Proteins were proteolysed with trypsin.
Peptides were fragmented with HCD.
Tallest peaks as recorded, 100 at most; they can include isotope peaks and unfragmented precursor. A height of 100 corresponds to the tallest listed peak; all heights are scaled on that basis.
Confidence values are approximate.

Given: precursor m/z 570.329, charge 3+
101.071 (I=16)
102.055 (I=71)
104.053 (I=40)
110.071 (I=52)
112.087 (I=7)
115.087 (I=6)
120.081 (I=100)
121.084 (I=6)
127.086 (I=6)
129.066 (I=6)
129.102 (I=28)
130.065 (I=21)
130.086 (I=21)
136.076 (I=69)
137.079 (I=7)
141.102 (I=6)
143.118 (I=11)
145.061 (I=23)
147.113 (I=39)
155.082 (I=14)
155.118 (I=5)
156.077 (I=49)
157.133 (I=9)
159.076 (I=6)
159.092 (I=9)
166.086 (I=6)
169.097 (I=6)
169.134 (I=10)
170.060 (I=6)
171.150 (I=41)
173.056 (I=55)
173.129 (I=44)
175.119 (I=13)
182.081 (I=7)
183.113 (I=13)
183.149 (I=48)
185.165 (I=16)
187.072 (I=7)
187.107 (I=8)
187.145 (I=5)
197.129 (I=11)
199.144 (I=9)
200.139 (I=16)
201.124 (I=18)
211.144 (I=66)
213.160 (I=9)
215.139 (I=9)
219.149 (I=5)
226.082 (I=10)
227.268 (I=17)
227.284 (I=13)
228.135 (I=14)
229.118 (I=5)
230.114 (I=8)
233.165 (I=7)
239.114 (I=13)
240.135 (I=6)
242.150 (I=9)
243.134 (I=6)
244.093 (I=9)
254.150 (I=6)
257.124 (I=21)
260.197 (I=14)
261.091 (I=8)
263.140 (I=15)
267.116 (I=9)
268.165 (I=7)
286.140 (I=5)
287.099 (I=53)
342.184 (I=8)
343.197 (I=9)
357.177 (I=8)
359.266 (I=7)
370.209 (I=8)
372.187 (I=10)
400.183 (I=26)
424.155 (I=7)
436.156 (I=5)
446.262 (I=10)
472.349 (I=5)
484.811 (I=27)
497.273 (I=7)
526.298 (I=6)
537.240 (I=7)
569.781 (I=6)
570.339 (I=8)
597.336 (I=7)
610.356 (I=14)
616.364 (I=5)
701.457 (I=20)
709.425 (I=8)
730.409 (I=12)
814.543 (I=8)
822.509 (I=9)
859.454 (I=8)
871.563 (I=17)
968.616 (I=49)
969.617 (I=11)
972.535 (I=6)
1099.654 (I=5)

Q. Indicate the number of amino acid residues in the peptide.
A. 15 residues long.

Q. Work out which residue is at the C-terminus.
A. Lysine, i.e. K.

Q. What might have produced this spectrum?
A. (carb)-ENLPLMPGLTQLVLK
Conf.: probable

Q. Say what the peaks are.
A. E immonium at 102.055, b1+ at 173.056, b2+ at 287.099, y9+ at 968.616, M immonium at 104.053, y1+ at 147.113, y1-H2O+ at 129.102, y9++ at 484.811, b3+ at 400.183, a1+ at 145.061, y1-NH3+ at 130.086, y6+ at 701.457, y8+ at 871.563, Q immonium at 101.071, internal-PGLTQL at 610.356, y2+ at 260.197, y9+ isotope at 969.617, a3+ at 372.187, internal-LTQ at 343.197, internal-PLM at 342.184, y7+ at 814.543, internal-PGLTQ at 497.273, internal-PGL at 268.165, y3+ at 359.266, y4+ at 472.349, y10+ at 1099.654

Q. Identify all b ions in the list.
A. b1, b2 and b3.

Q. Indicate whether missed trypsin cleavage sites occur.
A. Count: 0.